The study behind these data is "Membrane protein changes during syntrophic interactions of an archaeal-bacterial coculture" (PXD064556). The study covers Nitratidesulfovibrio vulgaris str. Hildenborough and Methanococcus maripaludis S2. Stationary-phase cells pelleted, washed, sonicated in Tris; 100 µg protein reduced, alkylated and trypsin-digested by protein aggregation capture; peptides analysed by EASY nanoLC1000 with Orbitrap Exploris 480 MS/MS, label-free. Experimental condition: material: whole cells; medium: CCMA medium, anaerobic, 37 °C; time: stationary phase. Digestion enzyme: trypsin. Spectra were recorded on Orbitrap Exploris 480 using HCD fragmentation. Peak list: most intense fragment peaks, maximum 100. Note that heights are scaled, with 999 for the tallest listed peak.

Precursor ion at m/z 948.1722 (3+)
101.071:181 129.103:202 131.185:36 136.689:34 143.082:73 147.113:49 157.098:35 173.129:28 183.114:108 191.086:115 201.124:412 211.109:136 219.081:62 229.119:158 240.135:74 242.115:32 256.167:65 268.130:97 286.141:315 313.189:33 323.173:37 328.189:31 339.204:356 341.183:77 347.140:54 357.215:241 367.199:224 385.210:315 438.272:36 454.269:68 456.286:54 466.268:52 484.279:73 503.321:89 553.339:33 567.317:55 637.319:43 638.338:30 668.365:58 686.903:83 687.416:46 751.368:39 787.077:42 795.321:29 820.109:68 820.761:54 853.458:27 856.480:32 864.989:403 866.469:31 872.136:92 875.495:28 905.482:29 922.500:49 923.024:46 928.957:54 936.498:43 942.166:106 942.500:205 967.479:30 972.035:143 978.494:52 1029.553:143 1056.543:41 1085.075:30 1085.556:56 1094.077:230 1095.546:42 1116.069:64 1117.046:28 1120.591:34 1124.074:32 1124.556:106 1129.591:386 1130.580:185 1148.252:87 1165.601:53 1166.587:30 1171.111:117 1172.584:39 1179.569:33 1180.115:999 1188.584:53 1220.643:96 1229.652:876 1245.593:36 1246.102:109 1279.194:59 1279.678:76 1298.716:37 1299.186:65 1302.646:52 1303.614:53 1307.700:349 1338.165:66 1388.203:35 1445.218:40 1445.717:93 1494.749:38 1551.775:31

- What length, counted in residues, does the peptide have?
  27 residues.

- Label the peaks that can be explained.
  y1 +K	147.11
y5	503.32
y8 +RTD	875.50
y12++	686.90
y16++	864.99
y17++ +D	922.50
y18++ +V	972.04
y19++ +D	1029.55
y20++ +E	1094.08
y21++ +A	1129.59
y22++ +T	1180.12
y23++ +V	1229.65
y24++ +V	1279.19
y25++ +G	1307.70
y25+++	872.14
b2 +EV	229.12
b3 +G	286.14
b4 +V	385.21
b5 +V	484.28
y1-H2O	129.10
y16-NH3++	856.48
y20-H2O++	1085.08
y20-NH3++	1085.56
y21-H2O++	1120.59
y22-H2O++	1171.11
y23-H2O++	1220.64
y25-NH3++	1299.19
b2-H2O	211.11
b3-H2O	268.13
b4-H2O	367.20
b5-H2O	466.27
b6-H2O	567.32
a2	201.12
a4	357.22
a5	456.29
p-H2O+++	942.17
p-NH3+++	942.50
VG internal	157.10
VGV internal	256.17

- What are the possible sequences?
  EVGVVTAEDVDGLADRIVERTDGLSVK (very high, 99%)